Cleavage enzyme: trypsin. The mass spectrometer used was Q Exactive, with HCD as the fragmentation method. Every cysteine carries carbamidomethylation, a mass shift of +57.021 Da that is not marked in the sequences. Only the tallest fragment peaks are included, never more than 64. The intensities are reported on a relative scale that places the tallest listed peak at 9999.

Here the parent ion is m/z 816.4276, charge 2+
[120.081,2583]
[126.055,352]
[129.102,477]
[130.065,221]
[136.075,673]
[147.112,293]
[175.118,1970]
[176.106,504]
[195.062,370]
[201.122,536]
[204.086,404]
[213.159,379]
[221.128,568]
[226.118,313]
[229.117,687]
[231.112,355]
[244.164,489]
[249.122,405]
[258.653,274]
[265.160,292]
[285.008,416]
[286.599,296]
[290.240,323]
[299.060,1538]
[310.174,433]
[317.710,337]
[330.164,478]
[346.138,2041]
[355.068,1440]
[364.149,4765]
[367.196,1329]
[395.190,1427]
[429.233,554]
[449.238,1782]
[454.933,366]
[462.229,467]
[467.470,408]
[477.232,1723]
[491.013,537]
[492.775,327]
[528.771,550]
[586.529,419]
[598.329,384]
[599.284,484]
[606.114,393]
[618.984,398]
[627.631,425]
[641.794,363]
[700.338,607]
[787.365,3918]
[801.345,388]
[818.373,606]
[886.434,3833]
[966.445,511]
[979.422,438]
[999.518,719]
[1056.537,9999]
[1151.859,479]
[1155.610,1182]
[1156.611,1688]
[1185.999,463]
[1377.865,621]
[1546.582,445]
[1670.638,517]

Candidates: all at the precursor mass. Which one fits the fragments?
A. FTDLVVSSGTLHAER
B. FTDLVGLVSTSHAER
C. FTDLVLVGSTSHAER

The answer is B. Matched ions (b and y): 7 for A, 12 for B and 10 for C.

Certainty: 0.98
What each peak is: 175.118 [y1] | 599.284 [y5] | 700.338 [y6] | 787.365 [y7] | 886.434 [y8] | 999.518 [y9] | 1056.537 [y10] | 528.771 [y10^2] | 1155.610 [y11] | 249.122 [b2] | 364.149 [b3] | 477.232 [b4] | 231.112 [b2-H2O] | 346.138 [b3-H2O] | 221.128 [a2] | 449.238 [a4] | 201.122 [int(DL-CO)] | 213.159 [int(LV)] | 229.117 [int(DL)] | 330.164 [int(TDL)] | 429.233 [int(TDLV)] | 120.081 [Imm-F] | 1156.611 [y11+i]